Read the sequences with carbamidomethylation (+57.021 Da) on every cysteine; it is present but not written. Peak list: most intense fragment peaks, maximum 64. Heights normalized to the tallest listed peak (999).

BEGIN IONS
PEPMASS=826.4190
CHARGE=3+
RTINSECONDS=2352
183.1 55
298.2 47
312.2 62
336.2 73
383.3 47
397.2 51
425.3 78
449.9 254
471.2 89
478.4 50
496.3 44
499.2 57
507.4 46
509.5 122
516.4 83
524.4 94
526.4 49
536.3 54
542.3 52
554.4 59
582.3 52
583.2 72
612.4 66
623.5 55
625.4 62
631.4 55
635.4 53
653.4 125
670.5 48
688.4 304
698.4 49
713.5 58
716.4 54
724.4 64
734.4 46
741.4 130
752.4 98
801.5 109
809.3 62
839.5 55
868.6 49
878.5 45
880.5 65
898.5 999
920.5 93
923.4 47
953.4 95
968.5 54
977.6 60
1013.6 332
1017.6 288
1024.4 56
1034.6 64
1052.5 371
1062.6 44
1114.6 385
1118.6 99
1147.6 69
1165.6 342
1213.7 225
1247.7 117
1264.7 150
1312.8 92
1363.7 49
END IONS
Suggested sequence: YDGYIEPDVLVVTDPIGDAQAVK (confidence 99%)
PTMs: none
Formula: C112H173N25O38
Calculated monoisotopic mass: 2476.2373 Da
Backbone bonds with an ion: 15 of 22
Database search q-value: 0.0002
Precursor neutral mass: 2476.235 Da
Order not fixed by the main ion series: Y1-G3, P7-D8, A19-K23
Labelled peaks: 336.2 b3, 449.9 y9(2+), 471.2 a4, 499.2 b4, 507.4 y10(2+), 516.4 y5, 612.4 b5, 631.4 y6, 670.5 y7-18, 688.4 y7, 713.5 y14(2+), 741.4 b6, 801.5 y8, 880.5 y9-18, 898.5 y9, 953.4 b8, 1013.6 y10, 1034.6 b9-18, 1052.5 b9, 1062.6 y20-18(2+), 1114.6 y11, 1147.6 b10-18, 1165.6 b10, 1213.7 y12, 1264.7 b11, 1312.8 y13, 1363.7 b12

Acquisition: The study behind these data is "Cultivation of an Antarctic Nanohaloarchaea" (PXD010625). Proteolytic enzyme: trypsin. Note that the instrument was Orbitrap Fusion Lumos. Fragments were measured at unit resolution, so match them within 0.5 m/z.